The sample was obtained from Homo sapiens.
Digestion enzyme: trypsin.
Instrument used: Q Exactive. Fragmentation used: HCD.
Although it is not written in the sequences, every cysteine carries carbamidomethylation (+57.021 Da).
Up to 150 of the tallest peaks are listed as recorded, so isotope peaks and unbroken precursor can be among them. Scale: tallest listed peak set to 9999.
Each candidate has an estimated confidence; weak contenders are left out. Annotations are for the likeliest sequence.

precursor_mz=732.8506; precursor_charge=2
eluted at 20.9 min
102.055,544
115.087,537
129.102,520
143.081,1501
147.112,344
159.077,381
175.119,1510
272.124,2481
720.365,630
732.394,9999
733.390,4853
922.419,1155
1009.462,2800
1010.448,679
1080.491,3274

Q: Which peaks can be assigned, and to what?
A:
  175.119 y1
  720.365 y7
  922.419 y9
  1009.462 y10
  1080.491 y11
  143.081 b2
  272.124 b3
  115.087 a2
  159.077 internal-AS
  102.055 immonium E

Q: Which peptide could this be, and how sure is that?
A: AAEIASSDSANVSSR, 99%

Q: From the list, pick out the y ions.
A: y1, y7, y9, y10 and y11.